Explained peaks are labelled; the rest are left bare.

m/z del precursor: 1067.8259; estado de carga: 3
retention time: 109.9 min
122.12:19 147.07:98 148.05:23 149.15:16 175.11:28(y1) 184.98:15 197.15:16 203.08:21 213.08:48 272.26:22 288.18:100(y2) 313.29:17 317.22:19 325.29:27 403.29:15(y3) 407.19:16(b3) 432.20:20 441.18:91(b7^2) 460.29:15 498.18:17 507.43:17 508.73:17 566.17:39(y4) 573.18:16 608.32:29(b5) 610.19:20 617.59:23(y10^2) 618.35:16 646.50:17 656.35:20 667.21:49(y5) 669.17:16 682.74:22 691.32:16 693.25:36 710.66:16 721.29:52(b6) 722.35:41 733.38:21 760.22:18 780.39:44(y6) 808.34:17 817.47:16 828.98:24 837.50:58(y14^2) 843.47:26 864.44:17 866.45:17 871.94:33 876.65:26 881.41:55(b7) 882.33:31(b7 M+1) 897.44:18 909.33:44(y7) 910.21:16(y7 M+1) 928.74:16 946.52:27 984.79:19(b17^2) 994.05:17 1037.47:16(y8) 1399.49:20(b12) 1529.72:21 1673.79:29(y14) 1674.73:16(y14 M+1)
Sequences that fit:
* RSYNSIC[Carbamidomethyl]TTSNDEPDLDPVQELTYDLR 99%
Calculated monoisotopic mass: 3200.4568 Da
Error: -0.3 ppm
Cleavages seen: 15 of 26
Source protein: WD repeat-containing protein 11 (Wdr11, Q8K1X1)
Location: 318-344
Species: Mus musculus
Observed mass: 3200.456 Da
Residues whose order the peaks leave open: R1-Y3, N4-S5, T8-D12, P14-D17, P18-V19

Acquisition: Species: Mus musculus. Sample conditions: material: foetal testis; time: embryonic day 16.5; genotype: Spocd1 HA-tagged (Spocd1HA/+); treatment: benzonase; extract: anti-HA immunoprecipitation. The peptides result from digestion with trypsin. Spectra were acquired by HCD fragmentation; the instrument was Orbitrap Fusion Lumos. MS2 resolution: low (0.5 m/z tolerance).